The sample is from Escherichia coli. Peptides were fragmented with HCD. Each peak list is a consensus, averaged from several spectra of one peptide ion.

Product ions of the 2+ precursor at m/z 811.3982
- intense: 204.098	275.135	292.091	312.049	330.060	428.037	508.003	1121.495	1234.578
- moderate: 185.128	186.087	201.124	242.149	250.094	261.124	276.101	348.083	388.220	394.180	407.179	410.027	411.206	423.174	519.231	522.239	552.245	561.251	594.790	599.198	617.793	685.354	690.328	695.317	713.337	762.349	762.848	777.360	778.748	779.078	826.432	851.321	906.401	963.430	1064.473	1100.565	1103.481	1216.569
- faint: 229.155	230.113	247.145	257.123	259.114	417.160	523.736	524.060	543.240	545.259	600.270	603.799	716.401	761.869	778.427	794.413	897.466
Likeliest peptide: VFM(ox)QPASEGTGIIAGGA
P(correct): 0.99
Could also be: none
Theoretical neutral mass: 1620.7818 Da
Matched intensity: 38%
Backbone bonds with an ion: 12 of 16
Organism: Escherichia coli
Residues the ladder does not order: V1-F2, P5-A6, G15-A17
Explained peaks: 186.087 y3-H2O, 204.098 y3, 242.149 int(IAG), 247.145 b2, 257.123 y4-H2O, 275.135 y4, 388.220 y5, 394.180 b3, 423.174 int(FM(ox)Q), 522.239 b4, 543.240 int(PASEGT), 690.328 b6, 716.401 y9, 777.360 b7, 906.401 b8, 963.430 b9, 1064.473 b10, 1100.565 y13, 1103.481 b11-H2O, 1121.495 b11, 1216.569 b12-H2O, 1234.578 b12